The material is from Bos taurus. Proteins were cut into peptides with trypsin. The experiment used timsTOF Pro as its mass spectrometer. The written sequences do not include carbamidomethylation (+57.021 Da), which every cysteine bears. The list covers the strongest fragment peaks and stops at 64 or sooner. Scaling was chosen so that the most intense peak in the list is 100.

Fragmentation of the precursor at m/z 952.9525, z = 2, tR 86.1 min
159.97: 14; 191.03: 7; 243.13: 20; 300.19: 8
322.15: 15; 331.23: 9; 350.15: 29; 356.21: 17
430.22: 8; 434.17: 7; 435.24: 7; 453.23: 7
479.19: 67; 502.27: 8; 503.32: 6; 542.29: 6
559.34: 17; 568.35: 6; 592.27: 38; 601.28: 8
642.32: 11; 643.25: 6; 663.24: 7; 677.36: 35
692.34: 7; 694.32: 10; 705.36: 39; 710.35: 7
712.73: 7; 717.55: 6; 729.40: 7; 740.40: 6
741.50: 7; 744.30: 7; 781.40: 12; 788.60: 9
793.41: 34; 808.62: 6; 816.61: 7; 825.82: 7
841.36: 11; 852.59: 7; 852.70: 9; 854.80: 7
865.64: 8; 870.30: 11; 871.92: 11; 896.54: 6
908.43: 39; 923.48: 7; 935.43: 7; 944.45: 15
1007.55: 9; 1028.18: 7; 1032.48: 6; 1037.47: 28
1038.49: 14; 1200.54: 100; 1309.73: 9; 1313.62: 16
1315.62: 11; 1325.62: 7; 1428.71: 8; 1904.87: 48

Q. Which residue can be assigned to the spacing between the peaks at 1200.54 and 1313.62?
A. The distance between the peaks is 113.08, which fits the residue mass of leucine or isoleucine (L/I), 113.08.

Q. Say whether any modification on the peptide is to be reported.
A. Yes, this peptide carries oxidation on M10.

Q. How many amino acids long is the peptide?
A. Length: 15 residues.

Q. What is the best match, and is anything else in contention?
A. YWELIYEDSM(+15.99)DLIAK
Posterior probability: 99%

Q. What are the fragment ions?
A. 243.13 [EL internal]; 322.15 [a2+]; 331.23 [y3+]; 350.15 [b2+]; 356.21 [ELI internal]; 479.19 [b3+]; 542.29 [WELI internal]; 559.34 [y5+]; 592.27 [b4+]; 677.36 [a5+]; 705.36 [b5+]; 793.41 [y7+]; 908.43 [y8+]; 1037.47 [y9+]; 1200.54 [y10+]; 1313.62 [y11+]; 1904.87 [prec+]

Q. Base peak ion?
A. m/z 1200.54: y10+, the last 10 residues (YEDSMDLIAK), charge 1+.

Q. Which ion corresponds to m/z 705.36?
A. The ion b5+ gives the peak at m/z 705.36; it corresponds to the first 5 residues (YWELI), charge 1+.

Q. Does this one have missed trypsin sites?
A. No missed cleavages.

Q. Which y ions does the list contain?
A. y3, y5, y7, y8, y9, y10 and y11.